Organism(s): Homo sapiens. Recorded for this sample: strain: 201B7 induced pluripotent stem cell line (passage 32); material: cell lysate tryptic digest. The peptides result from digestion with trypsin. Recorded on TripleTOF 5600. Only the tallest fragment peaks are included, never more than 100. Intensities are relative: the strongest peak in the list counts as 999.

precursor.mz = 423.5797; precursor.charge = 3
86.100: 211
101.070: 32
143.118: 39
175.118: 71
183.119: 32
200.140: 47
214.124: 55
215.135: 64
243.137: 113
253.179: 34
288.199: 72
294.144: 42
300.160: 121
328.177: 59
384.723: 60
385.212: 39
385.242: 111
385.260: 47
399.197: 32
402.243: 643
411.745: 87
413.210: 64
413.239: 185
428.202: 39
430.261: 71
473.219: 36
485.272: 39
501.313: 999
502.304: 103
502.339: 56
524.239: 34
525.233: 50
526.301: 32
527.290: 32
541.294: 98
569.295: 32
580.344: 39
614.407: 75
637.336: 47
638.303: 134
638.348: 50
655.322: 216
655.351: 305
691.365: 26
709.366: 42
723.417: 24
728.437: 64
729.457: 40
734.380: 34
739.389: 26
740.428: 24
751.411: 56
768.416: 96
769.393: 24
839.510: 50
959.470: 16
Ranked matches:
1. IEGLQNLVNLR (99%)
Chemical formula: C55H97N17O17
Monoisotopic mass: 1267.7248 Da
Intensity explained: 64%
Backbone bonds with an ion: 9 of 10
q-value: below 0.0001
Protein: Protein phosphatase 1 regulatory subunit 7 (PPP1R7, Q15435)
Measured neutral mass: 1267.717 Da
Order not fixed by the main ion series: I1-E2
Labelled peaks:
| m/z | ion |
|---|---|
| 101.070 | imm(Q) |
| 175.118 | y1 |
| 215.135 | a2 |
| 243.137 | b2 |
| 288.199 | y2 |
| 300.160 | b3 |
| 385.242 | a4 |
| 402.243 | y3 |
| 413.210 | internal GLQN |
| 413.239 | b4 |
| 501.313 | y4 |
| 541.294 | b5 |
| 614.407 | y5 |
| 637.336 | b6-H2O |
| 638.303 | b6-NH3 |
| 655.351 | b6 |
| 728.437 | y6 |
| 740.428 | a7 |
| 751.411 | b7-NH3 |
| 768.416 | b7 |